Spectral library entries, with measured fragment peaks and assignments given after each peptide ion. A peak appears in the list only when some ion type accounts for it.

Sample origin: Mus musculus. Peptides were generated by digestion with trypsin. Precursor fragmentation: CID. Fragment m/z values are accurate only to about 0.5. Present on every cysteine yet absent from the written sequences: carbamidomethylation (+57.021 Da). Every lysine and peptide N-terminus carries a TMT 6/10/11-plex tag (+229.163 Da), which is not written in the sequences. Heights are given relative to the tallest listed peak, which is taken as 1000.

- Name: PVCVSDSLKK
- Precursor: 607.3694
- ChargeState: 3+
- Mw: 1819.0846
             Peak m/z    Relative intensity            assignment
                376.2                    64                    y1
                426.2                    31                    b2
                467.1                  1000                 y4^2+
                524.9                    33                 y5^2+
                586.0                   183                    b3
                601.3                   169           prec-H2O^3+
                617.8                    41                 y7^2+
                722.9                    81                 b9^2+
                733.3                    31                    y2
                747.3                    51                 y9^2+
                887.4                   508                    b6
How sure: 0.99